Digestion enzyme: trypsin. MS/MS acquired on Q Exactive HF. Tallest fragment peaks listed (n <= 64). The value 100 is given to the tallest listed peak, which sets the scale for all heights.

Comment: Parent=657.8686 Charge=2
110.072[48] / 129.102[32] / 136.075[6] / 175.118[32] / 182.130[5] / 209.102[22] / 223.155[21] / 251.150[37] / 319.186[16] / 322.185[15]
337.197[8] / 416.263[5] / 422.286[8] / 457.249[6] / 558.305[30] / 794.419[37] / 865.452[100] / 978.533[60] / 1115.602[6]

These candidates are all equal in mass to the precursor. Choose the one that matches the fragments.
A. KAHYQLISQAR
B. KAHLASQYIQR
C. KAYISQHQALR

Candidate B. Tally of matched b and y ions: 5 for A, 8 for B and 3 for C.

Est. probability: 99%
Fragment annotation: 175.12 is y1 | 416.26 is y3 | 794.42 is y6 | 865.45 is y7 | 978.53 is y8 | 1115.60 is y9 | 558.31 is y9++ | 337.20 is b3 | 182.13 is b2-H2O | 319.19 is b3-H2O | 209.10 is internal AH | 223.16 is internal HL-CO | 251.15 is internal HL | 322.19 is internal AHL | 110.07 is imm H | 136.08 is imm Y